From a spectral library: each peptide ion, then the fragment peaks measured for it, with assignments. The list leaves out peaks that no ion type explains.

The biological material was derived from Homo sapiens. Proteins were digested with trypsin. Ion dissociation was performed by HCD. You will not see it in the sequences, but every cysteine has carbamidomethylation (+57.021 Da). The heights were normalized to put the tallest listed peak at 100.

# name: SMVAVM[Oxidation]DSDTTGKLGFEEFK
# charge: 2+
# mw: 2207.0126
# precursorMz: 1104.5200
#M/Z,rel_int [%],annotation
120.08,44,Imm-F
129.10,67,y1-H2O
130.09,26,y1-NH3
143.12,21,int. VA-CO
147.11,24,y1
171.11,11,int. VA
186.12,8,int. GK
191.08,55,a2
219.08,74,b2
247.11,8,int. VM[Oxidation]
294.18,39,y2
318.15,100,b3
389.18,41,b4
405.21,9,y3-H2O
433.17,7,int. AVM[Oxidation]D
756.36,26,y6
869.44,26,y7
1054.58,9,y9
1155.60,11,y10
1256.63,9,y11
$$$$
Assignment confidence: 90%